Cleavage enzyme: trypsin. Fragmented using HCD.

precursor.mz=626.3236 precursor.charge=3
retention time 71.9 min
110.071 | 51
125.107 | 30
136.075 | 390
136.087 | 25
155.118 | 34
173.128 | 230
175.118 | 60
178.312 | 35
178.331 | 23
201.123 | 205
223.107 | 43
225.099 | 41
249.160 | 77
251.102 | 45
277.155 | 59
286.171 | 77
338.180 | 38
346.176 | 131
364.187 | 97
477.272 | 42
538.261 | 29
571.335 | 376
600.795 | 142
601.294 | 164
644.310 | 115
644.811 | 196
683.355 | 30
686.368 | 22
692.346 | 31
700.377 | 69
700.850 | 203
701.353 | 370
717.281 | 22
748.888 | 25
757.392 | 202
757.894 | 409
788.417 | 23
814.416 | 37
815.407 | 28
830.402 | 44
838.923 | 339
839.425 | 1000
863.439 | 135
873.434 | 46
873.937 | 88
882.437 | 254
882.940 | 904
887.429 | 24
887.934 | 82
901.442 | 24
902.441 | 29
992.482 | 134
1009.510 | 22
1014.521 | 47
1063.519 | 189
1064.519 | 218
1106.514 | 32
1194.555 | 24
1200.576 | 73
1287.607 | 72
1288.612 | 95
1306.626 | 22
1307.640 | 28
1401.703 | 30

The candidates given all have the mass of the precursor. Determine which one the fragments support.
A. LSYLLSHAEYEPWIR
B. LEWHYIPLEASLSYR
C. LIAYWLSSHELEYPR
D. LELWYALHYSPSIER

Choice A, LSYLLSHAEYEPWIR. Matched b and y ions: 20 for A, 3 for B, 3 for C and 2 for D.

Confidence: confident
Assigned peaks: 136.075 [imm Y], 571.335 [y4], 838.923 [y13^2+], 882.437 [y14^2+], 173.128 [a2], 1064.519 [y8 M+1], 201.123 [b2], 700.850 [y11^2+], 757.392 [y12^2+], 644.811 [b11-18^2+], 1063.519 [y8], 601.294 [y9^2+ M+1], 600.795 [y9^2+], 863.439 [y6], 992.482 [y7], 346.176 [b3-18], 644.310 [y10^2+], 364.187 [b3], 1288.612 [b11-18], 873.937 [y14-18^2+ M+1], 286.171 [y4^2+], 249.160 [internal YL-28], 1200.576 [y9], 1287.607 [y10], 700.377 [y5], 175.118 [y1], 277.155 [internal YL], 110.071 [imm H], 1014.521 [b9], 873.434 [y14-18^2+], 251.102 [internal SY], 223.107 [internal SY-28], 477.272 [b4], 225.099 [internal SH], 338.180 [internal LSH], 683.355 [y5-17], 1307.640 [b11 M+1], 1306.626 [b11]